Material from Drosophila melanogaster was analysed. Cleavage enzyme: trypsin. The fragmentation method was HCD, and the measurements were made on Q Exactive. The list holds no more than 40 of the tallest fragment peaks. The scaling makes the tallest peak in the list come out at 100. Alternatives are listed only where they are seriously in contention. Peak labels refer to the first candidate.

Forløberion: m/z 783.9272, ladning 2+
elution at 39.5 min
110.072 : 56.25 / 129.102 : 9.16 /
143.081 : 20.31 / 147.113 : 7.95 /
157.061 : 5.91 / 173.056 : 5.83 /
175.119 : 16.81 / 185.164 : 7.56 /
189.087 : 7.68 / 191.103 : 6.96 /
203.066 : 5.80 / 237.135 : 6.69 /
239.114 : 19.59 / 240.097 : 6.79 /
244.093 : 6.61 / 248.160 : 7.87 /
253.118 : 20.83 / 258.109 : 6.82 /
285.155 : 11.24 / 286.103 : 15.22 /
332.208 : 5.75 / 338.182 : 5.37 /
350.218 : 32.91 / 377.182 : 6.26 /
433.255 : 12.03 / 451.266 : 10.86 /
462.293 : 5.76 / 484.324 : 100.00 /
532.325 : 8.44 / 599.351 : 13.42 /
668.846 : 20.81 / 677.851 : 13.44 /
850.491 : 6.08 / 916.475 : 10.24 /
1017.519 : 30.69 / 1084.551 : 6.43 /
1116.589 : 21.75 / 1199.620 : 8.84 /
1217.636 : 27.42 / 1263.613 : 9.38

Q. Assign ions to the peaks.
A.
mz,ion
175.119,y1 +R
484.324,y4 +PVI
599.351,y5 +D
916.475,y8 +TTD
1017.519,y9 +T
1116.589,y10 +V
1217.636,y11 +T
677.851,y12^2 +H
350.218,b3 +IVH
451.266,b4 +T
1199.620,y11-H2O
668.846,y12-H2O^2
332.208,b3-H2O
433.255,b4-H2O
532.325,b5-H2O
185.164,a2
237.135,int(VH)
239.114,int(HT)
338.182,int(VHT)
110.072,Imm-H

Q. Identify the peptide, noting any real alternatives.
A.
* IVHTVTTTDDPVIR (secure)